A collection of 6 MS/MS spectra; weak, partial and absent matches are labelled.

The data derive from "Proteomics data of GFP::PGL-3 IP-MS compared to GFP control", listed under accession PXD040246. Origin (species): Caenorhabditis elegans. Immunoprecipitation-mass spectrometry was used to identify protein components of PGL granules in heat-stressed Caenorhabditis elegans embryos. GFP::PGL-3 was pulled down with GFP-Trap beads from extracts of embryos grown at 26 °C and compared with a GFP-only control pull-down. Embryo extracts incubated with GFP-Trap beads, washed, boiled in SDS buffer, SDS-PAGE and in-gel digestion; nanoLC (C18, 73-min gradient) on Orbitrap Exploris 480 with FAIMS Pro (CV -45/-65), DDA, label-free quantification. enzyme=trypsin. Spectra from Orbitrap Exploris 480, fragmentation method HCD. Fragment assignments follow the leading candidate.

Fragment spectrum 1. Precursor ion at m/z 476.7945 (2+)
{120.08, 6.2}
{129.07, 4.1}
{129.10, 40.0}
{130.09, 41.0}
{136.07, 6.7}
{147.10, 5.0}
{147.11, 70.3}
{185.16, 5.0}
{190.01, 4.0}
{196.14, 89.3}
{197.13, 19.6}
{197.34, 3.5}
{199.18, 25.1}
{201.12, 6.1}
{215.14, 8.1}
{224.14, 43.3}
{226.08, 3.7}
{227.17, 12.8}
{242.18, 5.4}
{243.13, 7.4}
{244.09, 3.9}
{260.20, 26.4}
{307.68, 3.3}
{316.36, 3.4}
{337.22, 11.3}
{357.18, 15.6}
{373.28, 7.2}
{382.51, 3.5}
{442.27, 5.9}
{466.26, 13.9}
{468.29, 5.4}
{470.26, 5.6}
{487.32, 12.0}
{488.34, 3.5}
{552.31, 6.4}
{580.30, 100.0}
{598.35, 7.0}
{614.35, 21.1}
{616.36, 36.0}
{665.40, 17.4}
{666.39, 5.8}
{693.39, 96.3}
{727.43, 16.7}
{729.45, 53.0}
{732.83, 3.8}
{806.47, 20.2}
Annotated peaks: nothing assigned
Top candidate: no peptide assigned

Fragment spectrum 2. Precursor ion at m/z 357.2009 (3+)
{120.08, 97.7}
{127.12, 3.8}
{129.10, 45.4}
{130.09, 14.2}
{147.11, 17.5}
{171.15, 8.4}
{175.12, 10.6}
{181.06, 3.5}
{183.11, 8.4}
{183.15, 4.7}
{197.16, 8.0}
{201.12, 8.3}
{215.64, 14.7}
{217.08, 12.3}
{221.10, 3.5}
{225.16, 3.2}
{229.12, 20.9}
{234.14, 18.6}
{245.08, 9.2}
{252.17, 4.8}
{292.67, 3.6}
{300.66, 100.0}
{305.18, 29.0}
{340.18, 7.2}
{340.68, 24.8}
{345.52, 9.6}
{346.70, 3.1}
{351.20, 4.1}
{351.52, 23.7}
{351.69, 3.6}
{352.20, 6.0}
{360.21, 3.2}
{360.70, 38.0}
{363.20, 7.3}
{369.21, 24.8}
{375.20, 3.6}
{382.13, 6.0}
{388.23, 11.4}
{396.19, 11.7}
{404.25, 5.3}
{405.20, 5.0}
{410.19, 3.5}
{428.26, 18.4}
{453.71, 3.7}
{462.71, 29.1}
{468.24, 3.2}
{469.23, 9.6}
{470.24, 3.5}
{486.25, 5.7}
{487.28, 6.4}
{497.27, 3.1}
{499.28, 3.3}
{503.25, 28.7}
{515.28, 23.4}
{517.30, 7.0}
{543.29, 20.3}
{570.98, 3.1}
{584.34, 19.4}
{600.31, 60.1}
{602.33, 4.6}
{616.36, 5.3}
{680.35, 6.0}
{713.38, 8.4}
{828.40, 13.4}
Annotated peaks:
y(1)+ +K	147.11
y(2)+ +S	234.14
y(3)+ +A	305.18
y(4)+ +V	404.25
y(5)+ +T[-18.0106]	487.28
y(6)+ +P	584.34
y(6)++	292.67
y(7)+ +E	713.38
y(8)+ +D	828.40
b(4)+	486.25
y(1)-H2O+	129.10
y(1)-NH3+	130.09
b(2)-NH3+	225.16
b(3)-NH3+	340.18
b(4)-H2O+	468.24
b(4)-NH3+	469.23
precursor-H2O+++	351.20
precursor-NH3+++	351.52
Top candidate: KLDEPT[-18.0106]VASK (confidence 90%)
Chemical formula: C47H80N12O16
Precursor error: -0.6 ppm
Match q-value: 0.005
Species: Caenorhabditis elegans

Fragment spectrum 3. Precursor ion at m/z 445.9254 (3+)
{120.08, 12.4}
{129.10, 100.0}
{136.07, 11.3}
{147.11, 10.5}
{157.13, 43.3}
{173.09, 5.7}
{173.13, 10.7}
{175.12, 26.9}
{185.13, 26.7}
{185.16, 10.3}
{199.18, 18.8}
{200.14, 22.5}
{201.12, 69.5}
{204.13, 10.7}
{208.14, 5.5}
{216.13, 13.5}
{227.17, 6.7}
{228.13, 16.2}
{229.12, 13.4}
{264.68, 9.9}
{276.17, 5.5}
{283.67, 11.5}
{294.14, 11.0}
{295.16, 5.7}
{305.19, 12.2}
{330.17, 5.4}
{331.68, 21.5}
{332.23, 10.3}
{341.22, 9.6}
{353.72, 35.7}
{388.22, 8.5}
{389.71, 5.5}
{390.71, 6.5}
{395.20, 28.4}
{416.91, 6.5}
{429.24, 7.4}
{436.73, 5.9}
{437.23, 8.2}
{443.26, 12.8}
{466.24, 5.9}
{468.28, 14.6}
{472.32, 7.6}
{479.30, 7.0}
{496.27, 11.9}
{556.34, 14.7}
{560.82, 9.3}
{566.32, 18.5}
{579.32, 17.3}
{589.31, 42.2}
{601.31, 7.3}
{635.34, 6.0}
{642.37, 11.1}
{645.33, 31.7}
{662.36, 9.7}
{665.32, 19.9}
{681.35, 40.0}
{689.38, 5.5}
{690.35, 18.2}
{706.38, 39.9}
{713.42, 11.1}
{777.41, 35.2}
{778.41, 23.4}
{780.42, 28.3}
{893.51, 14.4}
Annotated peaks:
y(1)+ +K	147.11
y(2)+ +K[+57.0215]	332.23
y(3)+ +F	479.30
y(4)+ +S	566.32
y(4)++	283.67
y(5)+ +D	681.35
y(6)+ +V	780.42
y(6)++	390.71
y(7)+ +L	893.51
y(9)++ +NL	560.82
y(10)+++ +K	416.91
b(2)+ +SK	216.13
b(3)+ +N	330.17
b(4)+ +L	443.26
b(5)+ +L	556.34
b(8)++ +VDS	429.24
y(1)-H2O+	129.10
immonium F	120.08
Top candidate: SKNLLVDSFK[+57.0215]K (confidence 75%); alternatively other (confidence 25%)

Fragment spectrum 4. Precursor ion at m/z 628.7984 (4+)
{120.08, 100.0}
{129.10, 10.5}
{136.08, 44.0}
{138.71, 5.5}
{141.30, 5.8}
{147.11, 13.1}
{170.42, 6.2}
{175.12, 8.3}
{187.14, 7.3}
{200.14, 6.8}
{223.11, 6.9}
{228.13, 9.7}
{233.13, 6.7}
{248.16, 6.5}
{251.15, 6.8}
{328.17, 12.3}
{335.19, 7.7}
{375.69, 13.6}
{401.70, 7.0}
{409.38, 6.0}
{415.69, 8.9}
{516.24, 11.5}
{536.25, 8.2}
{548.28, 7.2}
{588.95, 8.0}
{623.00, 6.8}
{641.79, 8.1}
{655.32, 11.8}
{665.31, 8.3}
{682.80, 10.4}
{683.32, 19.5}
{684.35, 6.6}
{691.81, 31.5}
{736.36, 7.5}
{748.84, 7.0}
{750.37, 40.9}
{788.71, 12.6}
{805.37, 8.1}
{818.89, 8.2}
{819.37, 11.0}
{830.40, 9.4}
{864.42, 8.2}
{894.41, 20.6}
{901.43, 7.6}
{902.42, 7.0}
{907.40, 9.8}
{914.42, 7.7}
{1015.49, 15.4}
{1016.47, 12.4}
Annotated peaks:
y(1)+ +K	147.11
y(2)+ +T	248.16
y(3)+ +S	335.19
y(6)+ +NTD	665.31
y(7)+ +A	736.36
y(9)+ +SA	894.41
y(10)++ +H	516.24
y(13)++ +TSY	691.81
y(15)++ +NI	805.37
y(17)++ +FA	914.42
b(7)+	683.32
b(8)+ +F	830.40
b(8)++	415.69
b(9)+ +A	901.43
b(10)+ +N	1015.49
b(23)+++	788.71
y(1)-H2O+	129.10
y(13)-H2O++	682.80
int(NI-CO)	200.14
int(NI)	228.13
immonium F	120.08
immonium Y	136.08
Top candidate: FGGNHGIFANITSYHSAANTDSTK as its M+2 isotope (confidence 99%)
Chemical formula: C109H160N32O37
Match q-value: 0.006
Species: Caenorhabditis elegans

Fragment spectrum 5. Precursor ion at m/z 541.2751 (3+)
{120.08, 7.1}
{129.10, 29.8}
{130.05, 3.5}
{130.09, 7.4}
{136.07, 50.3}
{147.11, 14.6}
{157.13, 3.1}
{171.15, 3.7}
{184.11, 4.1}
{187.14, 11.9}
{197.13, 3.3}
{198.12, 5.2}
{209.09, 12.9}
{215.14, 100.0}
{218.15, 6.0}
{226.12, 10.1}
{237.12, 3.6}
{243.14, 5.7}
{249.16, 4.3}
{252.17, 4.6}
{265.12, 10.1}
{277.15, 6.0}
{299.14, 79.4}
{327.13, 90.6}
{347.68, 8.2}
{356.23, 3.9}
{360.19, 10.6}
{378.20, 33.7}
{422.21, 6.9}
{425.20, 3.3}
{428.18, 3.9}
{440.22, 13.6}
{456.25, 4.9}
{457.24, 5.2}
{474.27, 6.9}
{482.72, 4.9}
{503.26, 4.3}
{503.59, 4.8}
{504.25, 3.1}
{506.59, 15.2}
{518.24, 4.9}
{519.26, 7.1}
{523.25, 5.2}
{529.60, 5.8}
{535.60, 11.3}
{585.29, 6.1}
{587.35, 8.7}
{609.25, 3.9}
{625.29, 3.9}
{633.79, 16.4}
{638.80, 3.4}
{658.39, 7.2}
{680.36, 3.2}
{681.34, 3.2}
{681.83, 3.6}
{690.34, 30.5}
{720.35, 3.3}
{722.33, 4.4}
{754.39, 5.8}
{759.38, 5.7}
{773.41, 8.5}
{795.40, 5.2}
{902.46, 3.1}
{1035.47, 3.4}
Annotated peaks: nothing assigned
Top candidate: no reliable match

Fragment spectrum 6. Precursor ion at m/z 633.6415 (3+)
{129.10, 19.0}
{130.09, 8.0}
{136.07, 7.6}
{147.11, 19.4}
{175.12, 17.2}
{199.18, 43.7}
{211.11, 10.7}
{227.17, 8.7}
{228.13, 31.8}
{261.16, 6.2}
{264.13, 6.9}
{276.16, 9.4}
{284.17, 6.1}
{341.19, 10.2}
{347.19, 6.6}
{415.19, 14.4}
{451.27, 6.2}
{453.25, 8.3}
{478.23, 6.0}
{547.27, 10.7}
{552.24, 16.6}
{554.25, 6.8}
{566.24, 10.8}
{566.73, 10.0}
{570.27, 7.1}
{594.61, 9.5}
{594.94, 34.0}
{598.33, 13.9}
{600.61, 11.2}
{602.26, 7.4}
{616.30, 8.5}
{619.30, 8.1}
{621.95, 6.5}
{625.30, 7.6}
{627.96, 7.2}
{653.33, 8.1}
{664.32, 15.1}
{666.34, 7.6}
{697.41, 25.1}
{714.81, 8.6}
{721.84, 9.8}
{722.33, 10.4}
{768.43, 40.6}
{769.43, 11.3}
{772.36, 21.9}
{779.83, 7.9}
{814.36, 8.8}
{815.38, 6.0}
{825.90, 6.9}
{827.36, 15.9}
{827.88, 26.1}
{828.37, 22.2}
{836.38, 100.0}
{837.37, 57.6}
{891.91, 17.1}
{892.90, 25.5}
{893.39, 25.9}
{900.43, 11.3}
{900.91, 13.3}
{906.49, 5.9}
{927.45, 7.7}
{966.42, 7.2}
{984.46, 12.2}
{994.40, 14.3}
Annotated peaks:
y(1)+ +R	175.12
y(3)+ +YL	451.27
y(4)+ +F	598.33
y(5)+ +V	697.41
y(6)+ +A	768.43
y(7)++ +H	453.25
y(11)++	653.33
y(12)++ +D[+21.9819]	721.84
y(13)++ +T	772.36
y(14)++ +Q	836.38
y(15)++ +Q	900.43
y(15)+++	600.61
b(2)+ +VQ	228.13
b(9)+	994.40
b(10)++ +H	566.24
y(14)-NH3++	827.88
y(15)-NH3++	891.91
b(2)-NH3+	211.11
a(9)+	966.42
precursor-NH3+++	627.96
immonium Y	136.07
y(12)++ isotope	722.33
Top candidate: VQQTDSQNAHAVFYLR, carrying a sodium ion in place of a proton (+21.982 Da) at an undetermined site (confidence 90%)